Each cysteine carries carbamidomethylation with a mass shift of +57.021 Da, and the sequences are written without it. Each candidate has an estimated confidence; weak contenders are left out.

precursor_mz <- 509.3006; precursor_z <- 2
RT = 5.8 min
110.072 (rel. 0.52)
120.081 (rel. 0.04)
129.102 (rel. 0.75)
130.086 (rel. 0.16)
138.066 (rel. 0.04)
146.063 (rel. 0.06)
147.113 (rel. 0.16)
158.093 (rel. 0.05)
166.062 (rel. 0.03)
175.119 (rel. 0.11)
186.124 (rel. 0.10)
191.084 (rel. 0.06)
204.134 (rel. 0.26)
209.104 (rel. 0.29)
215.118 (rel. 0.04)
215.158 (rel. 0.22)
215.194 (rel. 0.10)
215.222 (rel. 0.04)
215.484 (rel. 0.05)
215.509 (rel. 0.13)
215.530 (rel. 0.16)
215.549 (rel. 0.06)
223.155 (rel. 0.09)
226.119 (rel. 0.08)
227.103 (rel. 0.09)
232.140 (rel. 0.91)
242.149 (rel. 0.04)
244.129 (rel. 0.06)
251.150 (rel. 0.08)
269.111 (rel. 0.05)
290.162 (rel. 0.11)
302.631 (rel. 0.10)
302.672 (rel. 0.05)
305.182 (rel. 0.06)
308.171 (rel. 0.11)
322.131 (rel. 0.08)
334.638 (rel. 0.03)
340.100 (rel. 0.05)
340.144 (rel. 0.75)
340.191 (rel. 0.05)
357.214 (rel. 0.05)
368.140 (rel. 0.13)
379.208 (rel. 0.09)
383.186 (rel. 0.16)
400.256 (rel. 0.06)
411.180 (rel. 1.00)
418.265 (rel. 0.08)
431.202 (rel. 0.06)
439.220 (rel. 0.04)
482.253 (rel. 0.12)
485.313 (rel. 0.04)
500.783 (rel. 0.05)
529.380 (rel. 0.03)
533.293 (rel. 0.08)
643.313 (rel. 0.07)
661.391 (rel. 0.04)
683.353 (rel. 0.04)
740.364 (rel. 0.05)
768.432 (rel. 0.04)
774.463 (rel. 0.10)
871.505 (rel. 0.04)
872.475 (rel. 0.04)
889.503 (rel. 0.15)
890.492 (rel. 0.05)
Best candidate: KDLKDLTGK, secure
Modified residues: none
Chemical formula: C44H80N12O15
Bond coverage: 8 of 8
Organism: Brachypodium distachyon
Neutral mass: 1016.587 Da
Stretches of unproven order: none
Interpreted peaks:
y1-H2O: 129.102
y1-NH3: 130.086
y1: 147.113
y2-H2O: 186.124
y2: 204.134
b2-H2O: 226.119
b2-NH3: 227.103
b2: 244.129
y3: 305.182
b3-NH3: 340.191
b3: 357.214
y4-H2O: 400.256
y4: 418.265
b4: 485.313
parent-NH3++: 500.783
y5: 533.293
y6: 661.391
y7: 774.463
y8-NH3: 872.475
y8: 889.503

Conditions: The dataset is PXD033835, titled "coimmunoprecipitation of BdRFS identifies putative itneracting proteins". In terms of species, the sample is from Brachypodium distachyon. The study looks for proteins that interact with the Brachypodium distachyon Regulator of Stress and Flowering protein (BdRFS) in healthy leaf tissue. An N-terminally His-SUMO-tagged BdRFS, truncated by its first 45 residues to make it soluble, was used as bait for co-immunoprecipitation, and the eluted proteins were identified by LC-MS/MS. Recorded for this sample: material: leaf; health: healthy; extract: co-immunoprecipitation eluate, in-gel trypsin digest. Peptides were produced with trypsin as the protease. Fragmentation was carried out by HCD, with Q Exactive HF as the instrument.